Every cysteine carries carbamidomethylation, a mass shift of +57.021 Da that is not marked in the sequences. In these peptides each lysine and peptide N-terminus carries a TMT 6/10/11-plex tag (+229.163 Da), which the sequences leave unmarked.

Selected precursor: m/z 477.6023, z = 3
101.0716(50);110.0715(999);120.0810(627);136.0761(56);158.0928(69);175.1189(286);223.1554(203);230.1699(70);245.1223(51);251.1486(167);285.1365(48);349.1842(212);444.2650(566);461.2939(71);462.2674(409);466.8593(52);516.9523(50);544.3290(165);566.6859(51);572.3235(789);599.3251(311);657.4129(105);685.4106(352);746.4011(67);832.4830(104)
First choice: VDQLFHLSSR
Confidence in the match: 0.99
Molecular formula: C61[13C]4H104N17[15N]O18 | Calculated monoisotopic mass: 1429.7881 Da | Mass error: -2.1 ppm | Bond coverage: 7 of 9 | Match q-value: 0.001 | Organism: Homo sapiens
Marked peaks:
101.07	imm(Q)
110.07	imm(H)
120.08	imm(F)
158.09	y_1-17
175.12	y_1
223.16	internal-HL-28
230.17	intact tag
245.12	y_2-17
251.15	internal-HL
285.14	internal-FH
349.18	y_3
444.27	b_2
462.27	y_4
544.33	a_3
572.32	b_3
599.33	y_5
657.41	a_4
685.41	b_4
746.40	y_6
832.48	b_5

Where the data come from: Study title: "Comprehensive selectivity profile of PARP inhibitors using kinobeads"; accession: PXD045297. Species of origin: Homo sapiens. Lysate mix (HEK293, K-562, placenta, HepG2) incubated with kinobeads and inhibitor dose series (30 uM start, 5-fold dilution); TMT labelled, no offline fractionation, Orbitrap LC-MS/MS. Experimental condition: material: lysate mix of HEK293, K-562, HepG2 cells and placenta; method: kinobeads pull-down, TMT labelled. Enzyme: trypsin.